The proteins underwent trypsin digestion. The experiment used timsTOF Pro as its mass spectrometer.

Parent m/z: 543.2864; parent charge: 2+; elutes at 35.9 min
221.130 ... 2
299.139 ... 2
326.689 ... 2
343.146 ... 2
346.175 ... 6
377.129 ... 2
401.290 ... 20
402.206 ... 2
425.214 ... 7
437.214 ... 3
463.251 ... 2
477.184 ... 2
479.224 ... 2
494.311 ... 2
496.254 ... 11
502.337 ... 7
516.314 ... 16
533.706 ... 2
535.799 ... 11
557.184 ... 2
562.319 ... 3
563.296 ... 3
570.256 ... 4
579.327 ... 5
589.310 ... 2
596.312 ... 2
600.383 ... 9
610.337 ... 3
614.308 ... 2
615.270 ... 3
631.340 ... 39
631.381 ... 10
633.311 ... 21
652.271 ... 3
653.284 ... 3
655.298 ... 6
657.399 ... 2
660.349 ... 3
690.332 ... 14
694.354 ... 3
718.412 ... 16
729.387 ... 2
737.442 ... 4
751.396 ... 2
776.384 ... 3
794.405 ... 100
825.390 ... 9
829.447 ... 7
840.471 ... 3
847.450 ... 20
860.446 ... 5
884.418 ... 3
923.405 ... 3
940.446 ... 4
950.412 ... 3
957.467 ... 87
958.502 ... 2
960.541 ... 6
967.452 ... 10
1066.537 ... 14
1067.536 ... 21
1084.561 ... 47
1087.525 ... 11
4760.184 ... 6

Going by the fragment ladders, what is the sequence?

The precursor ion (m/z 543.2864, charge 2+) has a neutral mass of 1084.558 Da.

y ladder (C-terminus first), start = water + proton (19.018):
y(n) 401.290: +382.272 = a gap of unknown composition
y(n) 516.314: +115.024 = D
y(n) 631.340: +115.026 = D
y(n) 794.405: +163.065 = Y
y(n) 957.467: +163.062 = Y
Delta mass, final y ion to intact peptide (MH+): 128.10 = K

Combined: KYYDD(382.272 Da). These steps give only the mass of each gap.

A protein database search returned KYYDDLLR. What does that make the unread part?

382.272 Da is LLR, whose residues add up to 382.269.
The whole peptide comes to 1084.555 Da, against 1084.558 measured.

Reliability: 99%
Peak labels: 343.15 = b5^2 | 401.29 = y3 | 437.21 = b3-H2O | 516.31 = y4 | 557.18 = YYDD internal | 570.26 = b4 | 614.31 = y5-NH3 | 631.34 = y5 | 794.41 = y6 | 940.45 = y7-NH3 | 957.47 = y7